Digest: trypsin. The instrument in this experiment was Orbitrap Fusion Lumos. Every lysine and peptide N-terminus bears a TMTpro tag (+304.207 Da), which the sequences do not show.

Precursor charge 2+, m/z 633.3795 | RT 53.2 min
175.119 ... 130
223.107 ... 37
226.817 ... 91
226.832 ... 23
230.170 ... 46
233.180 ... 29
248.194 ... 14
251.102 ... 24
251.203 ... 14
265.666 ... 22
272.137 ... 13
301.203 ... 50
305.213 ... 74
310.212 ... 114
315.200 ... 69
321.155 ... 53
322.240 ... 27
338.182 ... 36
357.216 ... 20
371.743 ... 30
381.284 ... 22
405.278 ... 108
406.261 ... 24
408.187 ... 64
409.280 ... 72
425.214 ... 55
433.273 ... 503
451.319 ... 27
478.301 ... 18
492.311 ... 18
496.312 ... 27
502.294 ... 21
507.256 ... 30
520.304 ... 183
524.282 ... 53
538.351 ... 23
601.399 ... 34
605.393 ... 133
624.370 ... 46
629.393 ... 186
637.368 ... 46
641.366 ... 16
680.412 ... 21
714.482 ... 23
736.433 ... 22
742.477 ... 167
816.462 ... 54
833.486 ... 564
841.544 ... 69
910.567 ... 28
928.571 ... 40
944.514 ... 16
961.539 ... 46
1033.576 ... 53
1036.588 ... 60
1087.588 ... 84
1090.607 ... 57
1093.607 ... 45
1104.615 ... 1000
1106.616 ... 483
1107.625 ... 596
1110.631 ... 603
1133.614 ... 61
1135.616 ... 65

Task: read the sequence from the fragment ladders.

From precursor m/z 633.3795 and charge 2+, the neutral mass comes to 1264.744 Da.

From the C-terminus, the y series, with water plus one proton (19.018) as its origin:
y1 175.119: +156.101 = R
y2 338.182: +163.063 = Y
y3 425.214: +87.032 = S
y4 524.282: +99.068 = V
y5 637.368: +113.086 = L/I
y6 736.433: +99.065 = V
y7 833.486: +97.053 = P
Whole peptide (MH+) minus the last y ion: 432.27 = Q with the terminal +304.21

b ions in order from the N-terminus, measured from a proton (1.007):
b1 433.273: +432.266 = Q with the terminal +304.21
b3 629.393: +196.120 = a gap consistent with P + V
b4 742.477: +113.084 = L/I
b5 841.544: +99.067 = V
b6 928.571: +87.027 = S
Beyond the last b ion, up to the whole peptide (MH+, less water): 319.17 = a gap consistent with R + Y

The assignment is QPVIVSYR, and calculation gives its mass as 1264.746 Da. The ladders do not distinguish L from I.

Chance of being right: 0.99
Fragment ions:
y7	833.486
b1	433.273
b3	629.393
b4	742.477
y1	175.119
int(PVI)	310.212
a1	405.278
whole tag	305.213
int(PVIV)	409.280
b5	841.544
y3-NH3	408.187
y3	425.214
y7-NH3	816.462
y2-NH3	321.155
y4	524.282
y5	637.368
parent-H2O^2	624.370
b6	928.571
y2	338.182
a3	601.399
y4-NH3	507.256
b6-H2O	910.567
int(PVIVS)	496.312
a4	714.482
y6	736.433